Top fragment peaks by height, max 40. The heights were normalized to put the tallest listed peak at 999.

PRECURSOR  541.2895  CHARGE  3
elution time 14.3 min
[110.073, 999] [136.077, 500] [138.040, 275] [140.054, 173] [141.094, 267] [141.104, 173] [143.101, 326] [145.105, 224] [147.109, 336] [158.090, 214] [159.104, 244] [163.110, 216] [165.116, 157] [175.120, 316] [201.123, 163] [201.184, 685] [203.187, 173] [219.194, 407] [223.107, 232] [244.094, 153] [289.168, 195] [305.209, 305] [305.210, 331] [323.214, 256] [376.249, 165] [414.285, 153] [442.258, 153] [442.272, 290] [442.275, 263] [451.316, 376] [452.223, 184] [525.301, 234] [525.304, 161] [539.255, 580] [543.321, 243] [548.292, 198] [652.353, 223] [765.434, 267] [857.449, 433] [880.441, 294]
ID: (+304.21)-HTAQDLLSYGGR
Match confidence: 99%
Modifications: an iTRAQ 8-plex tag on the N-terminus | Formula: C63[13C]7H112N21[15N]O22 | Calculated monoisotopic mass: 1620.8527 Da | Mass error: -3.7 ppm | Share of listed intensity explained: 45% | Bond coverage: 8 of 11 | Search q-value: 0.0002
Peak labels:
m/z 175.120: y(1)+ +R
m/z 452.223: y(4)+ +YGG
m/z 539.255: y(5)+ +S
m/z 652.353: y(6)+ +L
m/z 765.434: y(7)+ +L
m/z 880.441: y(8)+ +D
m/z 442.272: b(1)+ +(+304.21)-H
m/z 543.321: b(2)+ +T
m/z 857.449: b(5)+ +AQD
m/z 158.090: y(1)-NH3+
m/z 525.304: b(2)-H2O+
m/z 414.285: a(1)+
m/z 201.123: int LS
m/z 244.094: int QD
m/z 110.073: imm H
m/z 136.077: imm Y

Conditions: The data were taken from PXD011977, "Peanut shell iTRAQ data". The specimen is from Arachis hypogaea. Recorded for this sample: run type: fraction series; material: shell; extract: high-pH reversed-phase peptide fraction; itraq channels: mixed treatment conditions. Digestion was done with trypsin. The experiment used TripleTOF 5600 as its mass spectrometer.